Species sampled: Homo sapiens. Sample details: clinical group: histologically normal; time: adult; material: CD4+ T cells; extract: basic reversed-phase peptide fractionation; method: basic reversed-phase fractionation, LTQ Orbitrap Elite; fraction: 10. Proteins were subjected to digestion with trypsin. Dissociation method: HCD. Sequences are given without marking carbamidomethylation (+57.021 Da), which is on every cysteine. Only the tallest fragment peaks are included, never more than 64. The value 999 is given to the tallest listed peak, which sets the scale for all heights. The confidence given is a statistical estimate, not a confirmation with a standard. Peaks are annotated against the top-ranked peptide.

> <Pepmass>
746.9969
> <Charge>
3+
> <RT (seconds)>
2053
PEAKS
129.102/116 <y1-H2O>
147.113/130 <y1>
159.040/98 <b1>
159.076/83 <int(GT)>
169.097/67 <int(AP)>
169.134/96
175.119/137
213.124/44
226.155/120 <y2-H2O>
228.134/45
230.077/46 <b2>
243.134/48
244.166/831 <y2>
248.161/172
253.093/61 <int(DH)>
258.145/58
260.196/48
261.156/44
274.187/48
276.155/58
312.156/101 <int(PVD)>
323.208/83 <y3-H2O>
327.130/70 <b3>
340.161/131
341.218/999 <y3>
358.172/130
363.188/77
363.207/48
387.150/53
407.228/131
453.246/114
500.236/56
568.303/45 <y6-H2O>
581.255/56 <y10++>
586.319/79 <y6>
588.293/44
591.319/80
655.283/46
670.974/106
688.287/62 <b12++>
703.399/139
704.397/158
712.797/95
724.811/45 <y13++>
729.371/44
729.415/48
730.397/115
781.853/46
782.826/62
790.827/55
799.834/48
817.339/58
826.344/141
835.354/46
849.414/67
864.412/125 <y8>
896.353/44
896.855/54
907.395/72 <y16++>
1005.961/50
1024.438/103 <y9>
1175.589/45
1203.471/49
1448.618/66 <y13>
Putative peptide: [Carbamyl]-DAPVDHLGTEHCYDSSAPPK
P(correct): 0.99
Modifications: carbamylation on the N-terminus
Monoisotopic mass: 2237.9648 Da
Explained intensity: 52%
Cleavages seen: 12 of 19
Protein: Endonuclease III-like protein 1 (NTHL1, P78549)
Location: 99-118
Order not shown by the fragments: D5-L7, G8-E10, Y13-D14, S15-A17